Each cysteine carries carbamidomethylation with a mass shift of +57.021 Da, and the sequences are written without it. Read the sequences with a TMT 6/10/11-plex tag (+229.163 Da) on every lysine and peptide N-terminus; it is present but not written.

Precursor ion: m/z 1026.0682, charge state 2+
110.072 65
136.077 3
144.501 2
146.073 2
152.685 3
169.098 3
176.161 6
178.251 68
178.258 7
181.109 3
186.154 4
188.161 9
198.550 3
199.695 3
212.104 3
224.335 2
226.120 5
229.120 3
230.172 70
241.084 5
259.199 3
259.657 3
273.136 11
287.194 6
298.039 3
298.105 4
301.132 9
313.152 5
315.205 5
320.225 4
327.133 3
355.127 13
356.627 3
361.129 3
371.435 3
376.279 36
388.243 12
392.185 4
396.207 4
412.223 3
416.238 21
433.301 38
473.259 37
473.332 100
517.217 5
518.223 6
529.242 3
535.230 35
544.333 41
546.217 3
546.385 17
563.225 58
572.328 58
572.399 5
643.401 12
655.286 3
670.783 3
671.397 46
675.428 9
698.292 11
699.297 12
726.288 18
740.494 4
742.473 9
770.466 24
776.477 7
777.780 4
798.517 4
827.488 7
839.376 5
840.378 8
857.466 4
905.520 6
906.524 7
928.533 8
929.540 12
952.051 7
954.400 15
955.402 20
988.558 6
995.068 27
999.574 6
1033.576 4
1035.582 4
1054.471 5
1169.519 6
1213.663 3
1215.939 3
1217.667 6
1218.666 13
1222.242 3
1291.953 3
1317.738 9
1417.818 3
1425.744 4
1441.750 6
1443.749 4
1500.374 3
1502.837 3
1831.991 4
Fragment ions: 376.279 y1 +K; 433.301 y2 +G; 546.385 y3 +I; 675.428 y4 +E; 776.477 y5 +T; 905.520 y6 +E; 287.194 b1 +G; 416.238 b2 +E; 473.259 b3 +G; 572.328 b4 +V; 671.397 b5 +V; 770.466 b6 +V; 827.488 b7 +G; 928.533 b8 +T; 999.574 b9 +A; 988.558 y7-CH4SO; 1217.667 y10-CH4SO; 1441.750 b13-CH4SO; 259.199 a1; 388.243 a2; 544.333 a4; 643.401 a5; 742.473 a6; 230.172 cleaved tag
Rank 1: GEGVVVGTAM(ox)ETEIGK (99%)
Formula: C82[13C]8H153N19[15N]2O30S
Explained intensity: 40%
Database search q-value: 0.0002
From protein: P-type Ca(2+) transporter (Dhaf_2380, B8FTH5)
Residues: 204-219
Neutral mass: 2050.122 Da
Residues the ladder does not order: none

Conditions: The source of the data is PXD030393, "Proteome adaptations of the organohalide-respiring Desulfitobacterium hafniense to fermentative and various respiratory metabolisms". Organism(s): Desulfitobacterium hafniense DCB-2. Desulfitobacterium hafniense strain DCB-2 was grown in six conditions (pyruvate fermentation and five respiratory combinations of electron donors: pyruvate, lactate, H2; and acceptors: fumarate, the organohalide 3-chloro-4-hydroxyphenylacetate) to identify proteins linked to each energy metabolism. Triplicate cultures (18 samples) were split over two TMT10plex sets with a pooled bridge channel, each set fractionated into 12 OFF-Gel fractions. Sample conditions: strain: DCB-2; material: cells; extract: OFF-Gel peptide fraction; fraction: 01. Protease for the digest: trypsin. Setup: Orbitrap Fusion Lumos, HCD.